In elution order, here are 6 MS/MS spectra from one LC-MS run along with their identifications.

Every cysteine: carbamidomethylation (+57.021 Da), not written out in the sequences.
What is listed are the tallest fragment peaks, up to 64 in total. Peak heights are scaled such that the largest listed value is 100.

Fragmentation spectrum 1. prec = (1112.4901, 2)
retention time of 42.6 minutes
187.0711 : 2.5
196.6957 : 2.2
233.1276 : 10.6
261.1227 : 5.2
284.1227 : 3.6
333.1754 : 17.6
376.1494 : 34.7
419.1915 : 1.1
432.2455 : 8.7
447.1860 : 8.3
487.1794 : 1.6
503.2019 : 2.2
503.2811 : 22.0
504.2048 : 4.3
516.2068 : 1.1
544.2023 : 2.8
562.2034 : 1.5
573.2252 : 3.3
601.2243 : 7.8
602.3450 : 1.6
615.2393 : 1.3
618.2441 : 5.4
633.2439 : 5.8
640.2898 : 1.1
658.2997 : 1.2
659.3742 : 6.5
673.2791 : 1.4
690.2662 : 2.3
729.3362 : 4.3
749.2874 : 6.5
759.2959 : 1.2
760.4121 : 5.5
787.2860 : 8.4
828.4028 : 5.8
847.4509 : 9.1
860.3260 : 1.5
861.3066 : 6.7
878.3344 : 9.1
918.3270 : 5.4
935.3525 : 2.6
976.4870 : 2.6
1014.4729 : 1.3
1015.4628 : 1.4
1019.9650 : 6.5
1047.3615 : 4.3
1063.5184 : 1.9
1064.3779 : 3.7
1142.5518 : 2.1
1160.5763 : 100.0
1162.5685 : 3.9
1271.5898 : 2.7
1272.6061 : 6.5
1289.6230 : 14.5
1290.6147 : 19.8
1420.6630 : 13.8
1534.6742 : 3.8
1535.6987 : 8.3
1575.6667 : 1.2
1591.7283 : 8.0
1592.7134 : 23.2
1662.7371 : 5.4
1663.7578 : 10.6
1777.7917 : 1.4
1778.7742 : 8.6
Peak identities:
* 333.1754 = y3
* 432.2455 = y4
* 503.2811 = y5
* 602.3450 = y6
* 659.3742 = y7
* 760.4121 = y8
* 847.4509 = y9
* 976.4870 = y10
* 1063.5184 = y11
* 1160.5763 = y12
* 1289.6230 = y13
* 1420.6630 = y14
* 1591.7283 = y16
* 1662.7371 = y17
* 1777.7917 = y18
* 187.0711 = b2
* 284.1227 = b3
* 447.1860 = b4
* 562.2034 = b5
* 633.2439 = b6
* 690.2662 = b7
* 935.3525 = b9
* 1064.3779 = b10
* 1142.5518 = y12-18
* 1271.5898 = y13-18
* 1272.6061 = y13-17
* 544.2023 = b5-18
* 615.2393 = b6-18
* 787.2860 = b8-17
* 918.3270 = b9-17
* 1047.3615 = b10-17
* 419.1915 = a4
* 233.1276 = internal-PY-28
* 261.1227 = internal-PY
* 376.1494 = internal-PYD
* 504.2048 = internal-PYDAG
Suggested sequence: GEPYDAGNMEPSESTGVAVGEK
Reliability: confident
Precursor error: +0.8 ppm
Intensity explained: 69%
Backbone bonds with an ion: 18 of 21

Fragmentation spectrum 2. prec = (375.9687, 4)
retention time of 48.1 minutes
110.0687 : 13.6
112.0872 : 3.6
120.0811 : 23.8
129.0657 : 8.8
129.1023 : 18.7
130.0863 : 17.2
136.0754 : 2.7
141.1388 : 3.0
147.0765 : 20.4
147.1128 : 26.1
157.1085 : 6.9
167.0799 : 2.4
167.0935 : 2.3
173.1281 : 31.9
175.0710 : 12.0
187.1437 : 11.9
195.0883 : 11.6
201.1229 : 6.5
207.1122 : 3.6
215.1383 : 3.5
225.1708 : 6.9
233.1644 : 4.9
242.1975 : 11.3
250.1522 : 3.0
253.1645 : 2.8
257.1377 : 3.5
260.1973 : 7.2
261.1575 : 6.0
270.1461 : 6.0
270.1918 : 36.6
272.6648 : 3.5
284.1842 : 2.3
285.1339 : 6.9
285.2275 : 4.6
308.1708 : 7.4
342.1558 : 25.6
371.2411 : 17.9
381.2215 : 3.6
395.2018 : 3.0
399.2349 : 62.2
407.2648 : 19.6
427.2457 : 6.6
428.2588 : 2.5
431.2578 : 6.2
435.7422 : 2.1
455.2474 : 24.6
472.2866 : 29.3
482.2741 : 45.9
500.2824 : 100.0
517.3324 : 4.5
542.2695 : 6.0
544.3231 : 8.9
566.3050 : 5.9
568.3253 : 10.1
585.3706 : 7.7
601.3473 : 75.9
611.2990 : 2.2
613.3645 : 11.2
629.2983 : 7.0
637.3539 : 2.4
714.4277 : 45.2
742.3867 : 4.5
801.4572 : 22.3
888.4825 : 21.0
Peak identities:
* 147.1128 = y1
* 260.1973 = y2
* 407.2648 = y3
* 544.3231 = y4
* 272.6648 = y4(2+)
* 601.3473 = y5
* 201.1229 = y5(3+)
* 714.4277 = y6
* 801.4572 = y7
* 888.4825 = y8
* 270.1918 = b2
* 399.2349 = b3
* 500.2824 = b4
* 613.3645 = b5
* 129.1023 = y1-18
* 130.0863 = y1-17
* 435.7422 = y8-18(2+)
* 253.1645 = b2-17
* 381.2215 = b3-18
* 482.2741 = b4-18
* 242.1975 = a2
* 371.2411 = a3
* 472.2866 = a4
* 585.3706 = a5
* 147.0765 = internal-SS-28
* 167.0935 = internal-GH-28
* 175.0710 = internal-SS
* 187.1437 = internal-TL-28
* 195.0883 = internal-GH
* 215.1383 = internal-TL
* 233.1644 = internal-FL-28
* 257.1377 = internal-HF-28
* 261.1575 = internal-FL
* 285.1339 = internal-HF
* 308.1708 = internal-LGH
* 342.1558 = internal-GHF
* 395.2018 = internal-SLGH
* 110.0687 = imm(H)
* 112.0872 = imm(R-17)
* 120.0811 = imm(F)
Suggested sequence: RLETLSSLGHFLK
Reliability: confident
Precursor error: -0.2 ppm
Intensity explained: 82%
Backbone bonds with an ion: 11 of 12

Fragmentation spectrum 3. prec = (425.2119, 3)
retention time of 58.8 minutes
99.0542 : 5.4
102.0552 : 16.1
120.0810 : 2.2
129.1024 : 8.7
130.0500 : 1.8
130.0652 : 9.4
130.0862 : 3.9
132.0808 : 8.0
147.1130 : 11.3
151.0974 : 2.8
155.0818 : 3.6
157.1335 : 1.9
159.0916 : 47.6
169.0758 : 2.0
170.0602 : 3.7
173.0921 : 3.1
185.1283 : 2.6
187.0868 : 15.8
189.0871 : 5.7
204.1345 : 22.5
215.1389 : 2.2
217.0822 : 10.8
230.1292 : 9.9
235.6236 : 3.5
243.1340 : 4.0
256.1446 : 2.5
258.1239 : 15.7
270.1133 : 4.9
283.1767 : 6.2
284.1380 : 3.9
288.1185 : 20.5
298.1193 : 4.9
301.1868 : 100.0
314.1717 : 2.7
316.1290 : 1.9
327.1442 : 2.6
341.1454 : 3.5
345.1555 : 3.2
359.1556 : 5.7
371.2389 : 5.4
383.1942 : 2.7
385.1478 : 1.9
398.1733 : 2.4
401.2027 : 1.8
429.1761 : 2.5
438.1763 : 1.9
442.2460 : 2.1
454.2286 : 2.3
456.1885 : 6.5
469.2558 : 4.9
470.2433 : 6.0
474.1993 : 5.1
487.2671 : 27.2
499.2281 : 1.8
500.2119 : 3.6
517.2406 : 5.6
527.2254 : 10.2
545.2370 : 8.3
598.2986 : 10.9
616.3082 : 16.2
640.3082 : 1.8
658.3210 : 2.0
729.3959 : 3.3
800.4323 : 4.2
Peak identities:
* 147.1130 = y1
* 204.1345 = y2
* 301.1868 = y3
* 151.0974 = y3(2+)
* 487.2671 = y4
* 616.3082 = y5
* 729.3959 = y6
* 800.4323 = y7
* 258.1239 = b2
* 345.1555 = b3
* 474.1993 = b4
* 545.2370 = b5
* 658.3210 = b6
* 129.1024 = y1-18
* 130.0862 = y1-17
* 283.1767 = y3-18
* 469.2558 = y4-18
* 470.2433 = y4-17
* 235.6236 = y4-17(2+)
* 598.2986 = y5-18
* 327.1442 = b3-18
* 456.1885 = b4-18
* 527.2254 = b5-18
* 640.3082 = b6-18
* 230.1292 = a2
* 517.2406 = a5
* 155.0818 = internal-PG
* 157.1335 = internal-AL-28
* 185.1283 = internal-AL
* 189.0871 = internal-SE-28
* 215.1389 = internal-LE-28
* 217.0822 = internal-SE
* 243.1340 = internal-LE
* 256.1446 = internal-WP-28
* 284.1380 = internal-WP
* 288.1185 = internal-SEA
* 298.1193 = internal-EW-18
* 314.1717 = internal-EAL
* 316.1290 = internal-EW
* 401.2027 = internal-SEAL
* 102.0552 = imm(E)
* 159.0916 = imm(W)
Suggested sequence: AWSEALEWPGK
Reliability: confident
Precursor error: -0.0 ppm
Intensity explained: 83%
Backbone bonds with an ion: 9 of 10

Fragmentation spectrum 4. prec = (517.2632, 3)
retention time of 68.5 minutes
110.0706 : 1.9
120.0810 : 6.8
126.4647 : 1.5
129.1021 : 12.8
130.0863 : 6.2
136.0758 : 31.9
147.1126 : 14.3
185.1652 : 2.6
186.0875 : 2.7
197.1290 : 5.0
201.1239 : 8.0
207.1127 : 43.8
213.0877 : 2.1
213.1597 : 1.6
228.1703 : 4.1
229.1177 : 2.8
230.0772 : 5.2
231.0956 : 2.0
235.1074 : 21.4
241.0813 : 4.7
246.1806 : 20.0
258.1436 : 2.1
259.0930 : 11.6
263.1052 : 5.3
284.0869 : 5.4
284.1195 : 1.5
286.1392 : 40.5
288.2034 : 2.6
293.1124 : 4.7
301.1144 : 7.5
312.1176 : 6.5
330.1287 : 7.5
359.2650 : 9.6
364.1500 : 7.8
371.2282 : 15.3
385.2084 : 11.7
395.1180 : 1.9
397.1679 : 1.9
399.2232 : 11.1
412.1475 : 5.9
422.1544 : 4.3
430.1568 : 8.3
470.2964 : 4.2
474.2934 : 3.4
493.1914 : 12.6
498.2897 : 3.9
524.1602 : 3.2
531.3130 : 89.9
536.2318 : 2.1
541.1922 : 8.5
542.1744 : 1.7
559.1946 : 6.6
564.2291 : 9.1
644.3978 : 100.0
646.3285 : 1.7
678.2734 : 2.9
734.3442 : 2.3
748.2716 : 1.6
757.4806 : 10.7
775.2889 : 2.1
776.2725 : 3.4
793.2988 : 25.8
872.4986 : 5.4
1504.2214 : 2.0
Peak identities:
* 147.1126 = y1
* 246.1806 = y2
* 359.2650 = y3
* 474.2934 = y4
* 531.3130 = y5
* 644.3978 = y6
* 757.4806 = y7
* 235.1074 = b2
* 364.1500 = b3
* 493.1914 = b4
* 564.2291 = b5
* 678.2734 = b6
* 793.2988 = b7
* 129.1021 = y1-18
* 130.0863 = y1-17
* 228.1703 = y2-18
* 775.2889 = b7-18
* 776.2725 = b7-17
* 207.1127 = a2
* 536.2318 = a5
* 185.1652 = internal-IV-28
* 186.0875 = internal-AN
* 201.1239 = internal-DL-28
* 213.1597 = internal-IV
* 229.1177 = internal-DL
* 230.0772 = internal-ND
* 231.0956 = internal-EE-28
* 241.0813 = internal-EE-18
* 259.0930 = internal-EE
* 286.1392 = internal-LGD
* 293.1124 = internal-YE
* 301.1144 = internal-AND
* 312.1176 = internal-EEA-18
* 330.1287 = internal-EEA
* 385.2084 = internal-GDIV
* 399.2232 = internal-DLLG
* 422.1544 = internal-YEE
* 430.1568 = internal-EAND
* 136.0758 = imm(Y)
Suggested sequence: AYEEANDLLGDIVK
Reliability: confident
Precursor error: +0.4 ppm
Intensity explained: 85%
Backbone bonds with an ion: 12 of 13

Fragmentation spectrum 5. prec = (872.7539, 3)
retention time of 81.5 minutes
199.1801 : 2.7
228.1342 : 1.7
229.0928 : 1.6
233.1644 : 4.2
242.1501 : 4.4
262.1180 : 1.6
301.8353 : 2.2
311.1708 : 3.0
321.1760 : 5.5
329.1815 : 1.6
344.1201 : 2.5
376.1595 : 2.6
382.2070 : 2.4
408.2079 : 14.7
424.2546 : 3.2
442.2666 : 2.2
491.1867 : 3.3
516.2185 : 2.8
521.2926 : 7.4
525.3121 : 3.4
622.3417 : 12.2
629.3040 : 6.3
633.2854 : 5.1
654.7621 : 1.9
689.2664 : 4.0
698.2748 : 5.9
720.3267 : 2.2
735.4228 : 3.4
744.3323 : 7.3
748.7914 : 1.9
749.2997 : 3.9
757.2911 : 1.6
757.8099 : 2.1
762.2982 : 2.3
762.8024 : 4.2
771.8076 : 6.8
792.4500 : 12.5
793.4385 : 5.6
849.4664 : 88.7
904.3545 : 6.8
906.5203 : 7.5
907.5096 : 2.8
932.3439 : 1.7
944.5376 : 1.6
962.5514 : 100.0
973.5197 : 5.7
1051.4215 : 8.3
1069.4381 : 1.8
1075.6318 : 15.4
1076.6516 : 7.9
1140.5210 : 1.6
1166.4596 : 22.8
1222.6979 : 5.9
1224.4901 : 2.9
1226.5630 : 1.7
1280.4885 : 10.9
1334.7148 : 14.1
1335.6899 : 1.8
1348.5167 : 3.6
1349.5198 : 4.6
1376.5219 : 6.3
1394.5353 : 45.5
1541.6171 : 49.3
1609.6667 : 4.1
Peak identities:
* 321.1760 = y3
* 408.2079 = y4
* 521.2926 = y5
* 622.3417 = y6
* 735.4228 = y7
* 792.4500 = y8
* 849.4664 = y9
* 962.5514 = y10
* 1075.6318 = y11
* 1222.6979 = y12
* 516.2185 = b5
* 629.3040 = b6
* 744.3323 = b7
* 904.3545 = b8
* 1051.4215 = b9
* 1166.4596 = b10
* 1280.4885 = b12
* 1394.5353 = b13
* 1541.6171 = b14
* 944.5376 = y10-18
* 1376.5219 = b13-18
* 689.2664 = b13-17(2+)
* 762.2982 = b14-18(2+)
* 762.8024 = b14-17(2+)
* 1226.5630 = b24-18(2+)
* 228.1342 = internal-LGG
* 229.0928 = internal-GGN
* 262.1180 = internal-NF
* 329.1815 = internal-GGLT
* 344.1201 = internal-DGGN
* 376.1595 = internal-GGNF
Suggested sequence: FSSGHLDCFDGGNFILGGLTLSSSK
Reliability: confident
Precursor error: +2.8 ppm
Intensity explained: 78%
Backbone bonds with an ion: 17 of 24

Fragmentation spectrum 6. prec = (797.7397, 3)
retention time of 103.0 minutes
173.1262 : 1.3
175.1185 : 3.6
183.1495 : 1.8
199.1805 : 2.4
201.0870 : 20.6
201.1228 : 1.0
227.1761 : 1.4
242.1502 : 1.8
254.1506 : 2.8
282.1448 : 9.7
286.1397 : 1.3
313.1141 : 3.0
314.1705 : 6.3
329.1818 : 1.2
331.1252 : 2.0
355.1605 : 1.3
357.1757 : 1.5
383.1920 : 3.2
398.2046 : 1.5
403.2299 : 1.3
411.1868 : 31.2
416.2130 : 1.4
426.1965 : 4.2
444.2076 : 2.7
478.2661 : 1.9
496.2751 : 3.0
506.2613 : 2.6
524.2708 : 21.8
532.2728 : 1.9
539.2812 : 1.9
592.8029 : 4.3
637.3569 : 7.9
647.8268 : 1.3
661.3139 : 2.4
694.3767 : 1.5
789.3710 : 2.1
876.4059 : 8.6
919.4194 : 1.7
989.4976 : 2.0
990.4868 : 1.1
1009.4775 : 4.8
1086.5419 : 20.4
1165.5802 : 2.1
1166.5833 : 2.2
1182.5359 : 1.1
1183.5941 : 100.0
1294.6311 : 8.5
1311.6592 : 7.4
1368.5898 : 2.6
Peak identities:
* 175.1185 = y1
* 403.2299 = y3
* 532.2728 = y4
* 661.3139 = y5
* 789.3710 = y6
* 876.4059 = y7
* 989.4976 = y8
* 1086.5419 = y9
* 1183.5941 = y10
* 1311.6592 = y11
* 282.1448 = b3
* 411.1868 = b4
* 524.2708 = b5
* 637.3569 = b6
* 694.3767 = b7
* 1165.5802 = y10-18
* 1294.6311 = y11-17
* 506.2613 = b5-18
* 254.1506 = a3
* 383.1920 = a4
* 496.2751 = a5
* 199.1805 = internal-LL-28
* 201.0870 = internal-AE
* 201.1228 = internal-SI
* 227.1761 = internal-LL
* 242.1502 = internal-IQ
* 286.1397 = internal-LGD
* 314.1705 = internal-AEL
* 329.1818 = internal-SIQ
* 331.1252 = internal-GDAS
* 357.1757 = internal-LGDA
* 1166.5833 = y10-18+i
Suggested sequence: (pyro)-QVAELLGDASIQPPLSQEEIDR
Reliability: confident
Precursor error: +0.3 ppm
Intensity explained: 88%
Backbone bonds with an ion: 15 of 21

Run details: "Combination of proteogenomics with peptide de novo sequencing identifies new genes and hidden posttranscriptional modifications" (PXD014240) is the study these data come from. The sample is from Sordaria macrospora. Conditions of this sample: strain: R19027 (wild type); genotype: wild type; genome: PRJNA391581; material: mycelium; time: 7 days; medium: BMM liquid medium; method: trypsin digestion, pH 8. Protein cleavage by trypsin.